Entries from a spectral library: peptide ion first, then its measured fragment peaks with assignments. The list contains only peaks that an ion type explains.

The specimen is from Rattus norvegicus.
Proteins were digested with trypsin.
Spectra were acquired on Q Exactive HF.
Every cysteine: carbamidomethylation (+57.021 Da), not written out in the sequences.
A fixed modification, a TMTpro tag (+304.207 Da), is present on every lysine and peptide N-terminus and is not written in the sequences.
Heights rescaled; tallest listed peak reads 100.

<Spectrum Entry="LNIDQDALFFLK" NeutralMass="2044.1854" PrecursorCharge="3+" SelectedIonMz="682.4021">
<mass>1334.728 1187.659 1159.664 1074.575 1057.550 1046.580 1003.538 986.511 971.625 888.510 858.541 760.452 743.425 711.472 645.426 617.430 564.404 532.341 472.204 451.320 430.157 418.298 390.303 359.120 315.130 305.214 295.144 267.149 261.160 244.093 233.165 229.118 187.071 120.081</mass>
<rel>4 27 5 100 3 5 97 16 7 19 42 94 8 68 94 9 80 58 4 94 3 23 3 26 6 8 6 14 4 31 9 5 2 65</rel>
<assignment>"b9" "b8" "a8" "b7" "b7-NH3" "a7" "b6" "b6-NH3" "y5" "b5" "y4" "b4" "b4-NH3" "y3" "b3" "a3" "y2" "b2" "internal-IDQD" "y1" "internal-DQDA" "b1" "a1" "internal-DQD" "internal-QDA" "whole tag" "internal-FF" "internal-FF-CO" "internal-LF" "internal-DQ" "internal-LF-CO" "internal-ID" "internal-DA" "F immonium"</assignment>
</Spectrum>
Assignment confidence: confident, 99%

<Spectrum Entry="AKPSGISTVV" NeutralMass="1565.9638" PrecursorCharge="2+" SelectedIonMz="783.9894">
<mass>1566.971 1449.893 1431.881 1421.898 1350.824 1332.813 1322.829 1249.776 1231.766 1191.726 1162.744 1134.749 1049.660 808.554 780.559 774.984 759.425 376.252 305.214 217.155</mass>
<rel>100 32 26 16 75 63 23 61 12 11 44 33 33 17 3 7 8 13 9 4</rel>
<assignment>"p" "b9" "b9-H2O" "a9" "b8" "b8-H2O" "a8" "b7" "b7-H2O" "y9" "b6" "a6" "b5" "b2" "a2" "p-H2O 2+" "y8" "b1" "whole tag" "y2"</assignment>
</Spectrum>
Assignment confidence: confident, 99%